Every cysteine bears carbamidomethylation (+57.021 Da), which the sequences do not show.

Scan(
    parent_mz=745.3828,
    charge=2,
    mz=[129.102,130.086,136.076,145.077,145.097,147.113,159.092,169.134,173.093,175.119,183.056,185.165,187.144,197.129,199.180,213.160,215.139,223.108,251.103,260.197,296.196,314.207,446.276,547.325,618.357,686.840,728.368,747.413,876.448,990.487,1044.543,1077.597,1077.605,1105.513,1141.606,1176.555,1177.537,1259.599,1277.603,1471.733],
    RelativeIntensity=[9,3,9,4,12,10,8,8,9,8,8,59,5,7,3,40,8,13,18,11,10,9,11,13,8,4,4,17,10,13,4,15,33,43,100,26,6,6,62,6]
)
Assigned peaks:
1277.603,y11
185.165,a2
1105.513,y9
213.160,b2
1176.555,y10
747.413,y6
547.325,y4
990.487,y8
145.097,internal TA-CO
446.276,y3
260.197,y2
296.196,b3-H2O
876.448,y7
147.113,y1
129.102,y1-H2O
314.207,b3
173.093,internal TA
159.092,immonium W
215.139,internal LT
618.357,y5
197.129,internal LT-H2O
1259.599,y11-H2O
187.144,internal LT-CO
686.840,y12-H2O^2+
130.086,y1-NH3
Hits: {"VLTADNEEATWLK": "very strong, 99%"}
Mods: none; Theoretical neutral mass: 1488.7460 Da; Precursor error: +3.4 ppm; Matched intensity: 63%; Bonds covered: 11 of 12; Protein's organism: Sordaria macrospora; Order taken from the database: V1-L2

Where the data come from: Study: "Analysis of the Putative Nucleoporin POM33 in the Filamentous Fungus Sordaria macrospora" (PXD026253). The sample derives from Sordaria macrospora. Recorded for this sample: material: mycelium; medium: biomalt maize medium (BMM), liquid; time: 3 days growth; extract: anti-TagRFP-T pulldown, in-gel tryptic digest. The protease here was trypsin. Mass spectrometer used: Q Exactive HF. Multiply charged fragments may be listed at their singly charged m/z, since the data were charge-deconvoluted.